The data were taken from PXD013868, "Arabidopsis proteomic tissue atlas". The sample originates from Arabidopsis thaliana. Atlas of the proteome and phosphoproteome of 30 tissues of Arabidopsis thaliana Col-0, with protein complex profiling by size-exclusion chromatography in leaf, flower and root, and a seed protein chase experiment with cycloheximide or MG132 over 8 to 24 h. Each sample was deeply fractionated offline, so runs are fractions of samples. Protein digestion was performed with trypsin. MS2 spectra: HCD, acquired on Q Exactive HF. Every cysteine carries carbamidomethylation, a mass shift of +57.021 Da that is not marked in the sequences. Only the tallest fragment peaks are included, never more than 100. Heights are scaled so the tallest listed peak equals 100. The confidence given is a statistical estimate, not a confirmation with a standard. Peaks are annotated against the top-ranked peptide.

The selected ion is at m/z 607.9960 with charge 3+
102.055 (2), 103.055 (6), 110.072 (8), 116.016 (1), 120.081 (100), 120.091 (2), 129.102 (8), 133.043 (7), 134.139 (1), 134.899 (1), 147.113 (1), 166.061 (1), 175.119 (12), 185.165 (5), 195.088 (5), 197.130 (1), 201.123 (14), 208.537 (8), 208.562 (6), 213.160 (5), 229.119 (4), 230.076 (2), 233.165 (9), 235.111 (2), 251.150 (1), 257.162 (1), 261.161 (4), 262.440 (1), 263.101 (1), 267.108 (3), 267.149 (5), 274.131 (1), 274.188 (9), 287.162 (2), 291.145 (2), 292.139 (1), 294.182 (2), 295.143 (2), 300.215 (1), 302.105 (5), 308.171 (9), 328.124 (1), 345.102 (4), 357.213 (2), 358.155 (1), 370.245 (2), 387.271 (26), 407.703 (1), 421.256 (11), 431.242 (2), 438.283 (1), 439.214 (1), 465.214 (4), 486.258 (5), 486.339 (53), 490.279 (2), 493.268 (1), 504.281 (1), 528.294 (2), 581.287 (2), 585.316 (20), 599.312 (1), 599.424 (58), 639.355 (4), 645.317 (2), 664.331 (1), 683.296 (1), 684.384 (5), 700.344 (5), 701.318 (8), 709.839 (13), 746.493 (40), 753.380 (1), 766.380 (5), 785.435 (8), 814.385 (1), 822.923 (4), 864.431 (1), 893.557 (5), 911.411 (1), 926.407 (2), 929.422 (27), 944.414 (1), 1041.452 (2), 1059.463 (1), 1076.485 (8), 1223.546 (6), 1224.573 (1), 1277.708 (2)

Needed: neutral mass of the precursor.
Subtract 1.00728 from the m/z and multiply the result by 3: 1820.966 Da.

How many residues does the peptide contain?
15 residues.

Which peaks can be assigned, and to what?
120.08: imm F | 599.42: y5 | 486.34: y4 | 746.49: y6 | 929.42: b8 | 387.27: y3 | 585.32: b5 | 201.12: a2 | 709.84: b12-NH3++ | 175.12: y1 | 274.19: y2 | 233.17: FL-CO internal | 1076.49: b9 | 1223.55: b10 | 185.17: LV-CO internal | 766.38: b13-NH3++ | 893.56: y7 | 700.34: b6 | 267.15: FF-CO internal | 213.16: LV internal | 486.26: b4 | 229.12: b2 | 261.16: FL internal | 345.10: DND internal | 465.21: b8++ | 370.25: y3-NH3 | 230.08: DN internal | 102.06: imm E | 357.21: b3 | 295.14: FF internal | 300.22: y5++ | 911.41: b8-H2O | 257.16: y2-NH3 | 814.39: b7 | 1059.46: b9-NH3 | 263.10: DF internal | 407.70: b7++

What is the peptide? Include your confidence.
DLKEVDNDFFLVLVR [confident]
Probably mixed in: HGIICTEDLIHEILTVGPHFK (4+), giving 147.11: y1 | 195.09: b2 | 294.18: y2 | 308.17: b3 | 421.26: b4 | 431.24: y3 | 528.29: y4 | 581.29: b5 | 684.38: y6 | 926.41: b8